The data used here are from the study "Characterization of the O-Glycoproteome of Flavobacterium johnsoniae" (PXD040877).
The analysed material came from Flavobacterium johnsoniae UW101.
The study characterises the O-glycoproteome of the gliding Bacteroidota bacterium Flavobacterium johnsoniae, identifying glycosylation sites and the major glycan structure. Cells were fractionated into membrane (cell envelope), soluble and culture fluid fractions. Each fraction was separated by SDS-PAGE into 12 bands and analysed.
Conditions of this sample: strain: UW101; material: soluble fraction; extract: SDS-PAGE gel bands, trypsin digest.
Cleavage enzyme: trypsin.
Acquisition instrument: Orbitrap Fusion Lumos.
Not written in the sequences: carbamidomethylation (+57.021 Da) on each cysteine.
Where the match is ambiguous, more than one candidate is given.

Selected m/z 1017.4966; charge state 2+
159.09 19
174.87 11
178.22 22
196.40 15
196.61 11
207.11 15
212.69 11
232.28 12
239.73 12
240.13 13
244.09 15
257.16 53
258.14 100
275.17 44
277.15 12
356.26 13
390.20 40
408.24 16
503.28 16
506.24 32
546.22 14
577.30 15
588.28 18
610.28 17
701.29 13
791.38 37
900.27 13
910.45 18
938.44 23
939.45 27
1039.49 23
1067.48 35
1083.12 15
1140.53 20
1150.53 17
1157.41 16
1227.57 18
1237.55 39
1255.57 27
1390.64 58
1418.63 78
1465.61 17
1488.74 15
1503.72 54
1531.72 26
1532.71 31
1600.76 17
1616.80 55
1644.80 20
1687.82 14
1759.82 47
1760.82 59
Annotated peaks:
275.17,y(2) +QK
390.20,y(3) +D
503.28,y(4) +L
506.24,b(4)
791.38,b(6) +VW
938.44,b(7) +F
1067.48,b(8) +E
1255.57,b(10) +TS
1418.63,b(11) +Y
1531.72,b(12) +L
1644.80,b(13) +L
1759.82,b(14) +D
257.16,y(2)-H2O
258.14,y(2)-NH3
588.28,b(5)-NH3
1150.53,b(9)-H2O
1237.55,b(10)-H2O
207.11,a(2)
910.45,a(7)
1039.49,a(8)
1227.57,a(10)
1390.64,a(11)
1503.72,a(12)
1616.80,a(13)
244.09,DQ internal
277.15,YL internal
159.09,immonium W
939.45,b(7) isotope
1532.71,b(12) isotope
1760.82,b(14) isotope
Call: AYRDVWFETSYLLDQK [0.99]
Mods: none
Elemental formula: C95H136N22O28
Calculated monoisotopic mass: 2032.9894 Da
Mass error: -5.3 ppm
Share of listed intensity explained: 77%
Backbone bonds with an ion: 9 of 15
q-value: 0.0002
Species: Flavobacterium johnsoniae
Order not fixed by the main ion series: A1-D4, V5-W6, T9-S10, Q15-K16